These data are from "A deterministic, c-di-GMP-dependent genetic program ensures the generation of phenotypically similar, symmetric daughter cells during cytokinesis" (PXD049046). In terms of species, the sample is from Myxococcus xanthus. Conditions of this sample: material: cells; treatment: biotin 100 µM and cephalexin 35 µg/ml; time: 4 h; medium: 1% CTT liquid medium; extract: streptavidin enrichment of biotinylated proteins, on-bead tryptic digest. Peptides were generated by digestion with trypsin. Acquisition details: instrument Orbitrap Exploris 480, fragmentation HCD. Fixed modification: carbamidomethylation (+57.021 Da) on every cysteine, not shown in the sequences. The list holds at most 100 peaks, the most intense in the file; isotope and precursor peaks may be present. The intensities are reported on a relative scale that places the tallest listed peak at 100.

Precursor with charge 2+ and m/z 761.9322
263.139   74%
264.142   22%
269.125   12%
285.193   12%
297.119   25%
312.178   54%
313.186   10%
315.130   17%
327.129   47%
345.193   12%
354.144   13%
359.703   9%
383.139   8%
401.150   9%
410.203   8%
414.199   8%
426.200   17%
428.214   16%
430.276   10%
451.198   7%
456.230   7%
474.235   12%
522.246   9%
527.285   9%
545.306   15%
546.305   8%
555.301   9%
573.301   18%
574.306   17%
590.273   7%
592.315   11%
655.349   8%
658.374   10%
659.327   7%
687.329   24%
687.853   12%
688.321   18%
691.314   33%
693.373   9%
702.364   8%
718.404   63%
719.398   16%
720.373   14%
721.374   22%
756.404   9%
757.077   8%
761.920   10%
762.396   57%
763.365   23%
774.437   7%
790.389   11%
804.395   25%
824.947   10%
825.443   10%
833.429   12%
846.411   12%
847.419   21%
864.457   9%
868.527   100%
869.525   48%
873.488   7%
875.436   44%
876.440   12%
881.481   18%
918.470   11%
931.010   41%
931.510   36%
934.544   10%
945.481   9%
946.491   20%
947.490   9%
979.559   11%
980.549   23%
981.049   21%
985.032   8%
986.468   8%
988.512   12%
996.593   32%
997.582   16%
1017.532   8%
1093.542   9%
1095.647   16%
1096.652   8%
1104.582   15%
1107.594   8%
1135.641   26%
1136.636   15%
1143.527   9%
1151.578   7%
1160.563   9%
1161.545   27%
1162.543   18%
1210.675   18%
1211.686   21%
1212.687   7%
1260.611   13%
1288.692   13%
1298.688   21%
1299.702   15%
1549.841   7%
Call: AGALDVQPLLDALAR
Confidence: 0.90
Modified residues: none
Precursor error: -1.1 ppm
Share of listed intensity explained: 20%
Bonds covered: 6 of 14
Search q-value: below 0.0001
Protein match: Uncharacterized protein (MXAN_6932, Q1CX27)
Measured neutral mass: 1521.850 Da
Residues whose order the peaks leave open: A1-L4, P8-L10, A12-R15
Annotated peaks: 430.276 (y(4)), 545.306 (y(5)), 868.527 (y(8)), 996.593 (y(9)), 1095.647 (y(10)), 1210.675 (y(11)), 313.186 (b(4)), 428.214 (b(5)), 527.285 (b(6)), 655.349 (b(7)), 979.559 (y(9)-17), 410.203 (b(5)-18), 285.193 (a(4)), 546.305 (y(5) M+1), 869.525 (y(8) M+1), 1096.652 (y(10) M+1), 1211.686 (y(11) M+1), 1212.687 (y(11) M+2)